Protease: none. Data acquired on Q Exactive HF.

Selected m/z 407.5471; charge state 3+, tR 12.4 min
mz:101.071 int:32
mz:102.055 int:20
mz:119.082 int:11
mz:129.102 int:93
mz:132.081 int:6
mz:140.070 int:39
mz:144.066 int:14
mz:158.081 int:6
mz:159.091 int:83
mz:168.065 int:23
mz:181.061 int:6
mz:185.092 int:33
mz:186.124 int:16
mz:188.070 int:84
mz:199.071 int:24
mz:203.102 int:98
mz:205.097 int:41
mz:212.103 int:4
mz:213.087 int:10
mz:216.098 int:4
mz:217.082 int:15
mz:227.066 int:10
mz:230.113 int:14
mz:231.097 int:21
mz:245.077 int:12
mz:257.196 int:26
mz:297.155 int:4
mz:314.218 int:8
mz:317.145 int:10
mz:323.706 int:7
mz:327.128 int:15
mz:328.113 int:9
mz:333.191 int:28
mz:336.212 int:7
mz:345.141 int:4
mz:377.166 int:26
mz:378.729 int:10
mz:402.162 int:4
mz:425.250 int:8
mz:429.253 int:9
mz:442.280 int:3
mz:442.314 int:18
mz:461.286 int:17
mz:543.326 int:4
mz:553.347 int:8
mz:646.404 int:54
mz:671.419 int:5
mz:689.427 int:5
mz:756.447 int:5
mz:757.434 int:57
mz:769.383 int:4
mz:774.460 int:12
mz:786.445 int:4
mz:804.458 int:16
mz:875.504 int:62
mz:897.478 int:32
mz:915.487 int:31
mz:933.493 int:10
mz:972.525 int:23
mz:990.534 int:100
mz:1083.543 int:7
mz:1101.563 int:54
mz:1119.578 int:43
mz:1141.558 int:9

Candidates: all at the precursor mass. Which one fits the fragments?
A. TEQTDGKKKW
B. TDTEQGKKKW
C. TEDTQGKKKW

C
Match counts for b and y ions: 8 for A, 8 for B and 10 for C.

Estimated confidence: firm, 99%
Fragment assignments:
101.071 → imm Q
102.055 → imm E
159.091 → imm W
186.124 → internal GK
199.071 → internal DT-18
203.102 → a2
205.097 → y1
212.103 → internal TQ-18
213.087 → b2-18
217.082 → internal DT
227.066 → internal ED-18
230.113 → internal TQ
231.097 → b2
245.077 → internal ED
257.196 → internal KK
314.218 → internal GKK
323.706 → y5^2+
327.128 → internal DTQ-18
328.113 → b3-18
333.191 → y2
345.141 → internal DTQ
402.162 → internal DTQG
429.253 → y7-18^2+
442.280 → internal QGKK
442.314 → internal GKKK
461.286 → y3
646.404 → y5
757.434 → y6-17
774.460 → y6
875.504 → y7
972.525 → y8-18
990.534 → y8
1101.563 → y9-18
1119.578 → y9